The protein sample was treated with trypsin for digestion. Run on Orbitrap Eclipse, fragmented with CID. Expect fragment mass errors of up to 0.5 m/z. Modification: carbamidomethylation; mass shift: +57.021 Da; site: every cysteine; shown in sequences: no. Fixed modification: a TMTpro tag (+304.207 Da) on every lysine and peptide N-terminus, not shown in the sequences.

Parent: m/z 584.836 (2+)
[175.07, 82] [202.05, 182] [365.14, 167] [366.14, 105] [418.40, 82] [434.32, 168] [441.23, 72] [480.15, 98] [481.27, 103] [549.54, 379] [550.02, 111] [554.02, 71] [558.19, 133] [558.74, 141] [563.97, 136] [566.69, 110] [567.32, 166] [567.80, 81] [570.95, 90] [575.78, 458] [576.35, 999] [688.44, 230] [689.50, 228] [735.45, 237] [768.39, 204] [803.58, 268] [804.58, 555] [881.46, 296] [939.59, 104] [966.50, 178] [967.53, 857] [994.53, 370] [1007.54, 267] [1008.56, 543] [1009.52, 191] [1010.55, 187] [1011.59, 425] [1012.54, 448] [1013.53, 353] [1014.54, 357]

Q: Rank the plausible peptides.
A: EGYNLIR - fairly high, 95%

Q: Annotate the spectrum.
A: 175.07 y1+; 434.32 b1+; 441.23 b5++; 575.78 precursor-H2O++; 735.45 y6+; 768.39 b4+; 881.46 b5+; 994.53 b6+

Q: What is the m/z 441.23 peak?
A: mz=441.23; ion=b5++; description=the first 5 residues (EGYNL), charge 2+

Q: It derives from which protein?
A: TolB protein (KY5_0227c, A0A291Q171), residues 523 to 529.

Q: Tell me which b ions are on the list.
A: b1, b4, b5 and b6.